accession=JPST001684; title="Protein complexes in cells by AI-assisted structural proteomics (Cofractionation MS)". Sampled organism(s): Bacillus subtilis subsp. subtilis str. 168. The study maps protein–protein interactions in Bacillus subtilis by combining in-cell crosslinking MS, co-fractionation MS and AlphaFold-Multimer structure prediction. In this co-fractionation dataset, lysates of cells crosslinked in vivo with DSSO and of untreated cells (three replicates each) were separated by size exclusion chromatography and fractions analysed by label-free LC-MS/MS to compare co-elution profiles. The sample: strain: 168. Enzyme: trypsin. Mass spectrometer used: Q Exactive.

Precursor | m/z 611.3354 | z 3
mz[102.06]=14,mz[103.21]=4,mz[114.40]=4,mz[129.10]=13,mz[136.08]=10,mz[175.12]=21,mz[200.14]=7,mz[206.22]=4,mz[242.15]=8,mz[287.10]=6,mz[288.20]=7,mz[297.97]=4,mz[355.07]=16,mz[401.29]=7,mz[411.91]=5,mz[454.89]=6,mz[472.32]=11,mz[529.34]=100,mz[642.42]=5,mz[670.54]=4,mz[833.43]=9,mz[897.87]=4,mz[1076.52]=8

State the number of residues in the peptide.
Its length is 17 residues.

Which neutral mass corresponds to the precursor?
(m/z − 1.00728) × 3 = 1830.984 Da.

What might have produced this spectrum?
- KLLDYAEAGDNIGALLR (confidence 99%)

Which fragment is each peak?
[(529.34, "y5"), (175.12, "y1"), (102.06, "imm. E"), (472.32, "y4"), (136.08, "imm. Y"), (833.43, "b7"), (1076.52, "b10"), (242.15, "internal IGA"), (401.29, "y3"), (288.20, "y2"), (642.42, "y6")]

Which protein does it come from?
Elongation factor Tu (tuf, P33166), residues 266 to 282.